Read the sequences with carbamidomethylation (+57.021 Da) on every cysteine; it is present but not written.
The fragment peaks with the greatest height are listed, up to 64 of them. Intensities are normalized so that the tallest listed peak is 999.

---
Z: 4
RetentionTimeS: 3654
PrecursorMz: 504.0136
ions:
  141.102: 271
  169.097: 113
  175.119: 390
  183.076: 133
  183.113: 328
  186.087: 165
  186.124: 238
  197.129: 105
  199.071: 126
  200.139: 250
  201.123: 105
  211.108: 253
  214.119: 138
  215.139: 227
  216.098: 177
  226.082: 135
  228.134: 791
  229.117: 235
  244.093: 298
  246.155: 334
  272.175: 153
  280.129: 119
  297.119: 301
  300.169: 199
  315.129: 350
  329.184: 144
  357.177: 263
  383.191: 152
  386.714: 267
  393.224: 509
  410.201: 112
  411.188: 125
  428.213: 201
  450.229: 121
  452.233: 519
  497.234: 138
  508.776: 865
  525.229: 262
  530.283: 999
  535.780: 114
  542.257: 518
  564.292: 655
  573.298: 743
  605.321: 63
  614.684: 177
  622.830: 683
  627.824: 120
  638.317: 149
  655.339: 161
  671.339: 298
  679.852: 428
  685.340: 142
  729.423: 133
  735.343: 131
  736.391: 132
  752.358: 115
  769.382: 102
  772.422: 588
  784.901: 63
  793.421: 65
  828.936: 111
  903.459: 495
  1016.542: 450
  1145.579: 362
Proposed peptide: LNEANLNVELMK[GG]HFAR 0.99
Formula: C87H141N27O26S
Theoretical neutral mass: 2012.0262 Da
Mass error: -0.4 ppm
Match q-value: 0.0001
Protein match: N-terminal kinase-like protein (Scyl1, Q9EQC5)
Species: Mus musculus
Residues the ladder does not order: L1-N2
Peak assignments: y1 (175.119); internal AN (186.087); internal NV-CO (186.124); a2 (200.139); internal VE-CO (201.123); b2-NH3 (211.108); internal NV (214.119); internal NE-CO (216.098); internal NE-H2O (226.082); b2 (228.134); internal VE (229.117); internal NE (244.093); y2 (246.155); internal NEA-H2O (297.119); internal NEA (315.129); a3 (329.184); b3 (357.177); y5²⁺ (386.714); y3 (393.224); b4-H2O (410.201); b4-NH3 (411.188); b4 (428.213); y6²⁺ (452.233); y7²⁺ (508.776); b5-NH3 (525.229); y4 (530.283); b5 (542.257); y8-H2O²⁺ (564.292); y8²⁺ (573.298); y9²⁺ (622.830); b6-NH3 (638.317); b6 (655.339); y10-NH3²⁺ (671.339); y10²⁺ (679.852); y11²⁺ (736.391); b7-NH3 (752.358); b7 (769.382); y5 (772.422); y12-NH3²⁺ (784.901); y12²⁺ (793.421); y13²⁺ (828.936); y6 (903.459); y7 (1016.542); y8 (1145.579)

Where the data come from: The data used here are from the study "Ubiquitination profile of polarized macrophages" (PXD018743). The analysed material came from Mus musculus. Sample conditions: material: macrophages; treatment: vehicle (PBS); extract: K-ε-GG ubiquitin remnant peptide enrichment. Proteins were cut into peptides with trypsin. Note that the data were acquired on Q Exactive with HCD fragmentation.